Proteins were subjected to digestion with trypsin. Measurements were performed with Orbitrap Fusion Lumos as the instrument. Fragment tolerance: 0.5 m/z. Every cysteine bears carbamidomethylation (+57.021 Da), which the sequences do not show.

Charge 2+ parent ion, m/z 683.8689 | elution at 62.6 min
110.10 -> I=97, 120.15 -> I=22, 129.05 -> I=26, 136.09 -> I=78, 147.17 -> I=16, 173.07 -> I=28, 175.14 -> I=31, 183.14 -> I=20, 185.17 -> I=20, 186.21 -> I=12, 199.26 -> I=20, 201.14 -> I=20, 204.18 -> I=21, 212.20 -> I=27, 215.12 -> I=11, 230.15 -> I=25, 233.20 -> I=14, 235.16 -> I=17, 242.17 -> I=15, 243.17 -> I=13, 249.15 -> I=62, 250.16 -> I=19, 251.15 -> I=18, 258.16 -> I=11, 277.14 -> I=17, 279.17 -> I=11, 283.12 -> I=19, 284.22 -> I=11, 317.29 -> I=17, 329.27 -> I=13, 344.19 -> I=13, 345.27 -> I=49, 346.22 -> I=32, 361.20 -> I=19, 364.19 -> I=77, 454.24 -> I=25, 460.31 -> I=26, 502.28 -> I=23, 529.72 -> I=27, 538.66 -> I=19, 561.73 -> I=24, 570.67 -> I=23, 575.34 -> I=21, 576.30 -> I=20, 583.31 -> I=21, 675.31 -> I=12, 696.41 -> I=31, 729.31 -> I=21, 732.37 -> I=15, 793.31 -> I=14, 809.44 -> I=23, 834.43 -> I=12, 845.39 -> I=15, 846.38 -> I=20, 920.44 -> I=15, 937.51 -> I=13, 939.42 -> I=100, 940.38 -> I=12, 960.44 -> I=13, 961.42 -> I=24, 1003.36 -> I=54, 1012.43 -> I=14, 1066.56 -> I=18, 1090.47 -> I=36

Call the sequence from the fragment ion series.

Precursor m/z 683.8689 at 2+ works out to 1365.723 Da neutral mass.

Start at 19.018 (water plus a proton) and follow the y series from the C-terminus:
y1 147.17: +128.15 = K/Q
y2 204.18: +57.01 = G
y3 317.29: +113.11 = L/I
y4 454.24: +136.95 = H
y5 583.31: +129.07 = E
y6 696.41: +113.10 = L/I
y7 809.44: +113.03 = L/I
y8 937.51: +128.07 = K/Q
y9 1066.56: +129.05 = E
How far from the last y ion to MH+? 300.17 = a gap that fits H + Y, or N + W (order open)

b-ion ladder, read starting at the N-terminus, from a single proton (1.007):
b? 129.05: +128.04 = a gap that fits K/Q, or A + G (order open)
b? 230.15: +101.10 = T

The complement of y 1066.56 lies 71.03 from b 230.15: A

Result: [128.04]TAE(K/Q)LLEHLG(K/Q), incomplete where a mass is shown. Any L could be I.

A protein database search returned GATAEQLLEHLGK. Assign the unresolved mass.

GA weighs 128.059, for the gap of 128.04.
Calculated mass 1365.725 Da; observed 1365.723 Da.

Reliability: 0.99
Ion assignments: 110.10: imm(H) | 129.05: b2 | 147.17: y1 | 204.18: y2 | 230.15: b3 | 283.12: b4-H2O | 317.29: y3 | 454.24: y4 | 583.31: y5 | 696.41: y6 | 809.44: y7 | 937.51: y8 | 1066.56: y9